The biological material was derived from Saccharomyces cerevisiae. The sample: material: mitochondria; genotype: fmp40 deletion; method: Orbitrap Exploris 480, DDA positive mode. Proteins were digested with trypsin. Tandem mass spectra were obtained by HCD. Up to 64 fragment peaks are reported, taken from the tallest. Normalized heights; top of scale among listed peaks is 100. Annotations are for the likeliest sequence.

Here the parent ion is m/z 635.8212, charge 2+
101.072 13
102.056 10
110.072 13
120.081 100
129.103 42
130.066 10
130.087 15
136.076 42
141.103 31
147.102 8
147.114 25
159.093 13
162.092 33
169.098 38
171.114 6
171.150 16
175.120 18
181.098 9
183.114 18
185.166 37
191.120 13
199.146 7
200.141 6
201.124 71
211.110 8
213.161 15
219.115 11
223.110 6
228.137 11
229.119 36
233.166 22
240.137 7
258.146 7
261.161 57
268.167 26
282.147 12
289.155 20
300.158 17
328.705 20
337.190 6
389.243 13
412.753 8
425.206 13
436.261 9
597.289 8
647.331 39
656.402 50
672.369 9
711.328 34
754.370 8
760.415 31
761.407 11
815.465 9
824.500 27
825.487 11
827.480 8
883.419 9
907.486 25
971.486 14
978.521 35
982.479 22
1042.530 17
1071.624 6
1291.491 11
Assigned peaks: y(1) 175.120, y(4) 597.289, y(5) 711.328, y(7) 971.486, y(8) 1042.530, b(2) 229.119, b(3) 300.158, y(5)-CH4SO 647.331, y(6)-CH4SO 760.415, y(7)-CH4SO 907.486, y(8)-CH4SO 978.521, b(2)-H2O 211.110, b(3)-H2O 282.147, a(1) 102.056, a(2) 201.124, immonium Q 101.072, immonium F 120.081
Candidate: EVAFINQFM[Oxidation]R [firm]
Monoisotopic mass: 1269.6176 Da
Share of listed intensity explained: 37%
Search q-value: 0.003
Protein match: Meiotic sister-chromatid recombination protein 6, mitochondrial (MSC6, Q08818)
Species: Saccharomyces cerevisiae
Neutral mass: 1269.628 Da
Residues the ladder does not order: E1-V2, F4-I5, Q7-M9